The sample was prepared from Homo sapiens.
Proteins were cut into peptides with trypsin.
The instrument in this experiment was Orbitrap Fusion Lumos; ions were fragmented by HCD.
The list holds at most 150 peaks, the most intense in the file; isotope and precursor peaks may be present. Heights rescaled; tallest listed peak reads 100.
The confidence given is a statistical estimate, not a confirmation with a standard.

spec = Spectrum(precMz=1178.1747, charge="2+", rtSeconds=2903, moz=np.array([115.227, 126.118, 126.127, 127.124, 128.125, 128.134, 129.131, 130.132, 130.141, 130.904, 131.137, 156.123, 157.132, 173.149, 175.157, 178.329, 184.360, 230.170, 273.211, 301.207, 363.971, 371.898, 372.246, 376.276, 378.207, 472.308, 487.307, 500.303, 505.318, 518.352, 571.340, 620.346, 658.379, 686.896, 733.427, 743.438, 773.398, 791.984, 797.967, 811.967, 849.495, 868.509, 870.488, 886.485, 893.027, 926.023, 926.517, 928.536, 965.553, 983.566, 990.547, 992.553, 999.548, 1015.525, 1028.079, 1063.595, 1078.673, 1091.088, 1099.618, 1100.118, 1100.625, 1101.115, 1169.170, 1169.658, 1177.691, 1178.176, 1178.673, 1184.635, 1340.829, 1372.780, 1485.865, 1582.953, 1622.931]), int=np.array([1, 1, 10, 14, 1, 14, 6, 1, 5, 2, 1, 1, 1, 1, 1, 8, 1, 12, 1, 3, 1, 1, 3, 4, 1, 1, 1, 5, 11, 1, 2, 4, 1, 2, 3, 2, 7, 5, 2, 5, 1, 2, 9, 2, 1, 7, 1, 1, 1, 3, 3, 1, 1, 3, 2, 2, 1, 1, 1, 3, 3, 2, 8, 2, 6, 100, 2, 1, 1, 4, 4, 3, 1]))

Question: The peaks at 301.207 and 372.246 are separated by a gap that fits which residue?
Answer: For a gap of 71.039, the match is alanine (A), with residue mass 71.037.

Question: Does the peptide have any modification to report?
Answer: Yes; a TMT 6/10/11-plex tag on the N-terminus, a TMT 6/10/11-plex tag on K9 and a TMT 6/10/11-plex tag on K15.

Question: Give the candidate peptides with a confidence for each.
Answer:
1) [+229.1629]-AAQASDLEK[+229.1629]IHLDEK[+229.1629] | secure, 99%

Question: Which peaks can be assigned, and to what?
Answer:
m/z 1178.176: prec(2+)
m/z 128.134: reporter ion
m/z 127.124: reporter ion
m/z 230.170: whole tag
m/z 505.318: y2
m/z 126.127: reporter ion
m/z 870.488: y5
m/z 1169.170: prec-18(2+)
m/z 773.398: b6
m/z 926.023: b13(2+)
m/z 129.131: reporter ion
m/z 130.141: reporter ion
m/z 500.303: b3
m/z 811.967: b11(2+)
m/z 791.984: y9(2+)
m/z 376.276: y1
m/z 1485.865: b10
m/z 1372.780: b9
m/z 620.346: y3
m/z 733.427: y4
m/z 983.566: y6
m/z 372.246: b2
m/z 1015.525: b8
m/z 301.207: b1
m/z 1582.953: y9
m/z 990.547: b14(2+)
m/z 1028.079: y14(2+)
m/z 1178.673: prec(2+) 13C
m/z 571.340: b4
m/z 743.438: b10(2+)
m/z 686.896: b9(2+)
m/z 868.509: b12(2+)
m/z 886.485: b7
m/z 273.211: a1
m/z 1340.829: y7
m/z 472.308: a3
m/z 992.553: y13(2+)
m/z 849.495: y10(2+)
m/z 1622.931: b11
m/z 487.307: y2-18
m/z 928.536: y12(2+)
m/z 128.125: reporter ion
m/z 926.517: b13(2+) 13C
m/z 965.553: y6-18
m/z 126.118: reporter ion
m/z 131.137: reporter ion
m/z 130.132: reporter ion

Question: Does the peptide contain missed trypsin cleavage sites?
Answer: Yes: after K9 (1 in all).

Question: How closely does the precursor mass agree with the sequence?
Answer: The calculated value is m/z 1178.1780, and the resulting error is -2.8 ppm.

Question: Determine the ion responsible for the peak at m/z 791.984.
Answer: The signal at m/z 791.984 is annotated y9(2+): the last 9 residues (LEKIHLDEK), charge 2+.